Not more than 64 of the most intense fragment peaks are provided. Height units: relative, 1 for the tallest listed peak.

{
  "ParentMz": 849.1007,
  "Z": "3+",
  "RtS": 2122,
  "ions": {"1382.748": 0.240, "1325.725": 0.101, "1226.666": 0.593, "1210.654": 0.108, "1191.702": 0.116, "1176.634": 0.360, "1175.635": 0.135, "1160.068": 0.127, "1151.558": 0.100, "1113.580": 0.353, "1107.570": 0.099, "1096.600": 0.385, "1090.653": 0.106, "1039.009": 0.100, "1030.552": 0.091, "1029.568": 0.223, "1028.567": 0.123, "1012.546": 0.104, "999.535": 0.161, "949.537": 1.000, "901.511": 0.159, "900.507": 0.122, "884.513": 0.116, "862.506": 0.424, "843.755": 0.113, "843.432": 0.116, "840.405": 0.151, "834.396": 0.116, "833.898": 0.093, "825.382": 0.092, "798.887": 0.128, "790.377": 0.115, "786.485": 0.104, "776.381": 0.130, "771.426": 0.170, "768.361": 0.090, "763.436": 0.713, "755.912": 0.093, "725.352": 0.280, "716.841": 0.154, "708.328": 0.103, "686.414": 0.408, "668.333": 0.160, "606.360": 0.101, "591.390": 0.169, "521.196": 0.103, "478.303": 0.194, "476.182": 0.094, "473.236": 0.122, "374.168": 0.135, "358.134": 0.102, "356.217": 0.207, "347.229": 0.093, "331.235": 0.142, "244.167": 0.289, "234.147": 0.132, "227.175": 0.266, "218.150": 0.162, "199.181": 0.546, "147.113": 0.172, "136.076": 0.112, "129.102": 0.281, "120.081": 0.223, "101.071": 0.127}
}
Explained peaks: 147.11 y_1 | 218.15 y_2 | 331.24 y_3 | 478.30 y_4 | 591.39 y_5 | 763.44 y_7 | 862.51 y_8 | 949.54 y_9 | 1096.60 y_10 | 1210.65 y_11 | 1039.01 y_18^2 | 1160.07 y_20^2 | 227.18 b_2 | 356.22 b_3 | 606.36 b_5 | 1107.57 b_9 | 668.33 b_11^2 | 725.35 b_12^2 | 798.89 b_13^2 | 129.10 y_1-H2O | 1151.56 y_20-NH3^2 | 716.84 b_12-NH3^2 | 790.38 b_13-NH3^2 | 833.90 b_14-NH3^2 | 199.18 a_2 | 843.43 prec-NH3^3 | 120.08 Imm-F | 834.40 b_14-NH3^2 isotope
Proposed peptides:
1) LIELHKEEDNNNFSVGDIFLAK	probable
Chemical formula: C114H177N29O37; Calculated mass: 2544.2860 Da; Cleavages seen: 15 of 21; From protein: Ribonuclease, Rne/Rng family (Celly_1029, F0RE96); Taxon: Cellulophaga lytica
Likely co-fragmented peptide: TSQGVLNDLGEEVLPK, charge 2, m/z 849.95; its peaks: 244.17 y_2 | 374.17 b_4 | 473.24 b_5 | 771.43 y_7 | 884.51 y_8 | 999.54 y_9 | 1113.58 y_10 | 1226.67 y_11 | 1325.73 y_12 | 1382.75 y_13

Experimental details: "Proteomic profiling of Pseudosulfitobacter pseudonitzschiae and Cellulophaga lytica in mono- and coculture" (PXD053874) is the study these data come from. Organisms in this study: Cellulophaga lytica and Pseudosulfitobacter pseudonitzschiae. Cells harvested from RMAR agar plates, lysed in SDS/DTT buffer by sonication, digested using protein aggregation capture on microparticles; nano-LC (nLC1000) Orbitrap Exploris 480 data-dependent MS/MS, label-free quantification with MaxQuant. Sample conditions: material: cells from agar colonies; medium: RMAR agar (1.2% agar). Peptides were generated by digestion with trypsin. The measurements used Orbitrap Exploris 480 as the mass spectrometer and HCD for fragmentation.